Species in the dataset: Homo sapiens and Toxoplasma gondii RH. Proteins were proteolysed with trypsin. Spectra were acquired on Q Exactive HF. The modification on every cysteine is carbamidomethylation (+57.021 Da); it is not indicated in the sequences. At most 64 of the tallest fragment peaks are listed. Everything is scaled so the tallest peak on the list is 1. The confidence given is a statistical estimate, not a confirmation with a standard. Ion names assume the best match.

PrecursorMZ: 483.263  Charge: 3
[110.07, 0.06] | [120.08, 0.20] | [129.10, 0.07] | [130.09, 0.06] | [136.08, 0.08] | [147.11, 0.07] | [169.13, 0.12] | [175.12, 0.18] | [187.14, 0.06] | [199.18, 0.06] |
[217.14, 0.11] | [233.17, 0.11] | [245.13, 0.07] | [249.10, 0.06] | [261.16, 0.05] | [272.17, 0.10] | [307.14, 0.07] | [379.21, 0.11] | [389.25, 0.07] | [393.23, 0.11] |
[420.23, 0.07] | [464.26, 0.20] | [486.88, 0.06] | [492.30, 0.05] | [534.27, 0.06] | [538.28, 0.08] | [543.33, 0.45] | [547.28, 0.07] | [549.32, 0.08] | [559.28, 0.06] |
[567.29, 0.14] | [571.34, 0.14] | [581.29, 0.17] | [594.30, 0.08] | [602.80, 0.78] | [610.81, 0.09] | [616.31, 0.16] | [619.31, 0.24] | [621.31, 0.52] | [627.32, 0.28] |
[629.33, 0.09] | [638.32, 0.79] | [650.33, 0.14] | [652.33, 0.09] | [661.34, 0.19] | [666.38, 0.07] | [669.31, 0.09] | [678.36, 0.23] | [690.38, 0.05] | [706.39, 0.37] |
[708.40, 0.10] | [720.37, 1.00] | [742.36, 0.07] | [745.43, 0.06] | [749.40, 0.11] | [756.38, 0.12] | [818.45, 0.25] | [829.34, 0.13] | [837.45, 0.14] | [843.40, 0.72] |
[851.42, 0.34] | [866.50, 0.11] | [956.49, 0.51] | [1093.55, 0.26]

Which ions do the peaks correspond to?
y1 +R (175.12); y3 +FA (393.23); y4 +A (464.26); y5 +Y (627.32); y6 +E (756.38); y7 +S (843.40); y8 +L (956.49); y9 +H (1093.55); y9++ (547.28); b4 (492.30); a2 (199.18); internal LQH (379.21); immonium H (110.07); immonium F (120.08); immonium Y (136.08)

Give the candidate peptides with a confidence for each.
ILQHLSEYAFAR (99%)
Probable co-eluting peptide: LMVSMLDR (2+, m/z 482.75): b2 (245.13); y4 (534.27); y5 (621.31); y6 (720.37); y7 (851.42)